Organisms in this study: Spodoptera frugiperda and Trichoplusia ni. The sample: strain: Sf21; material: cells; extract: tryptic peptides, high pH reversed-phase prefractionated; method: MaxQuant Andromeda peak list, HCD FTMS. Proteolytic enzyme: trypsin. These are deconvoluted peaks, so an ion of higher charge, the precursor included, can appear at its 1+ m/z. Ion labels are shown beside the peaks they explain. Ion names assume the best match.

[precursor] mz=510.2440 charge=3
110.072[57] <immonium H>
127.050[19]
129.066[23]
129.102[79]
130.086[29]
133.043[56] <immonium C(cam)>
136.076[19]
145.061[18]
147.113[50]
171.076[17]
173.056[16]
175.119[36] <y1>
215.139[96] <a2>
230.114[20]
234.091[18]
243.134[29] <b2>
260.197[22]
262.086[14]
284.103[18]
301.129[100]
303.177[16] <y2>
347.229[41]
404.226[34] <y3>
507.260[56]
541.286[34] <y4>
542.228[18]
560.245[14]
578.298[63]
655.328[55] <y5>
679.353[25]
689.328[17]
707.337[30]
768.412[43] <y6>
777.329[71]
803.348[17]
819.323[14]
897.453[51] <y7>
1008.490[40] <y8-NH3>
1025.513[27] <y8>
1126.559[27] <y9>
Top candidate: LEC[Carbamidomethyl]TQELNHTQR
Confidence in the match: 99%
Could also be: none found
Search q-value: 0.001